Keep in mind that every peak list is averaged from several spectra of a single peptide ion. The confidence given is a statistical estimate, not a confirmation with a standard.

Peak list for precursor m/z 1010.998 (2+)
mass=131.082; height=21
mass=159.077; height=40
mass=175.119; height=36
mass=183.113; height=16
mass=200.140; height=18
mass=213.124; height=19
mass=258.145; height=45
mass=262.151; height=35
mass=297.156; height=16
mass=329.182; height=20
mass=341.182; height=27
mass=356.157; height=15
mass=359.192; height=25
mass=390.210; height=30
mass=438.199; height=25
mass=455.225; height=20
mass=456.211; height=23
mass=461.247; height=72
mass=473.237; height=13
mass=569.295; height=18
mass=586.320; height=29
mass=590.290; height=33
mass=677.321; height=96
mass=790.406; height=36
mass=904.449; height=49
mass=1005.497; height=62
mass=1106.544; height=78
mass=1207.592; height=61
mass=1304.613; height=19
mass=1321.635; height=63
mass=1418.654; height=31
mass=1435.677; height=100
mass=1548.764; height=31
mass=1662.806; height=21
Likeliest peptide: SAVTNLNNTTTNLSEAQSR
Confidence: 99%
Competing matches: none
Elemental formula: C80H137N27O34; Calculated monoisotopic mass: 2019.9821 Da; Bond coverage: 17 of 18; Source protein: Flagellin (fliC, P04949); Order not shown by the fragments: S1-A2
Annotated peaks:
y13 1435.677
y6 677.321
y10 1106.544
y4 461.247
y12 1321.635
y9 1005.497
y11 1207.592
y8 904.449
b3 258.145
b2 159.077
y7 790.406
y1 175.119
y2 262.151
y5 590.290
y13-NH3 1418.654
y14 1548.764
y3 390.210
b6 586.320
b4-H2O 341.182
b4 359.192
b5-NH3 456.211
y15 1662.806
a2 131.082
int(TNL) 329.182
b5-H2O 455.225
y12-NH3 1304.613
b6-NH3 569.295
b5 473.237

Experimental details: organism=Escherichia coli. Peptides were fragmented with HCD.